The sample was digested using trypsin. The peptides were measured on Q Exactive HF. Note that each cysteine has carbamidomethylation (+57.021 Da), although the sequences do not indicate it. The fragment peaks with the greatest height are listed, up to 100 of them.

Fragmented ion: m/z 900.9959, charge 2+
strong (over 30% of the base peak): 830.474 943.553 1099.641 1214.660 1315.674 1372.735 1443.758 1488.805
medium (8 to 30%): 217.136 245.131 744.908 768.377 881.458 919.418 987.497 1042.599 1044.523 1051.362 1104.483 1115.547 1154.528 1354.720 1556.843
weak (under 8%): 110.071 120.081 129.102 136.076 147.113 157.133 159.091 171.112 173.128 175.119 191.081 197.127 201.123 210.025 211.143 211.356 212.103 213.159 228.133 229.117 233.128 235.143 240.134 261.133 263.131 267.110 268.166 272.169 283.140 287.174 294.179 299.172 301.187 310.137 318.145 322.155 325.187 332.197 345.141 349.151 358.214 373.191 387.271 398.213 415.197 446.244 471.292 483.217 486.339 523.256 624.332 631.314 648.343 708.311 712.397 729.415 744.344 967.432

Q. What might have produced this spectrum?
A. MIIAGTDGVITQDVLVR (prob. 0.99)

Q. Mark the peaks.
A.
* 175.119 = y1
* 213.159 = VI internal
* 217.136 = a2
* 245.131 = b2
* 345.141 = TQD internal
* 358.214 = b3
* 387.271 = y3
* 486.339 = y4
* 712.397 = y6-17
* 729.415 = y6
* 830.474 = y7
* 943.553 = y8
* 1099.641 = y10
* 1214.660 = y11
* 1315.674 = b13
* 1354.720 = y13-18
* 1372.735 = y13
* 1443.758 = y14
* 1556.843 = y15

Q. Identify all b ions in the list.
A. b2, b3 and b13.

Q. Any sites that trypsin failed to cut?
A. No, none.

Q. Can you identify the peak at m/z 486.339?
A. The m/z 486.339 peak is y4, meaning the last 4 residues (VLVR), charge 1+.

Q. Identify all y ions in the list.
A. y1, y3, y4, y6, y7, y8, y10, y11, y13, y14 and y15.